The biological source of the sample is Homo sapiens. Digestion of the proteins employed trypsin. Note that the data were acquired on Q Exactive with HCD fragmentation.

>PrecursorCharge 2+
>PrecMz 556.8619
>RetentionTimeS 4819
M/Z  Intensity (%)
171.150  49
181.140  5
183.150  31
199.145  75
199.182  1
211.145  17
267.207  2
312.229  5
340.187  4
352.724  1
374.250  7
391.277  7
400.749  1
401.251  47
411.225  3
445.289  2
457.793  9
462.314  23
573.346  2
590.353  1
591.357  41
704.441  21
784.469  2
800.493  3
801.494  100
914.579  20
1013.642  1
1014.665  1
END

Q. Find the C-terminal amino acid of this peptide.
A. Arginine, written R.

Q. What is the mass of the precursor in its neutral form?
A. Multiplying (m/z − 1.00728) by 2 gives a neutral mass of 1111.709 Da.

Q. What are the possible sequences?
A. VVLPIEAPIR(+6)
Confidence in the match: secure, 99%

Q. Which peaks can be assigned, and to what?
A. 171.150 (a2), 181.140 (y1), 183.150 (internal-LP-CO), 199.145 (b2), 211.145 (internal-LP), 312.229 (b3), 340.187 (internal-PIE), 352.724 (y6++), 374.250 (y3-NH3), 391.277 (y3), 401.251 (y7++), 411.225 (internal-PIEA), 445.289 (y4-NH3), 457.793 (y8++), 462.314 (y4), 573.346 (y5-H2O), 591.357 (y5), 704.441 (y6), 784.469 (y7-NH3), 801.494 (y7), 914.579 (y8), 1013.642 (y9)

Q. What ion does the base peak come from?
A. The m/z 801.494 peak is y7, meaning the last 7 residues (PIEAPIR), charge 1+.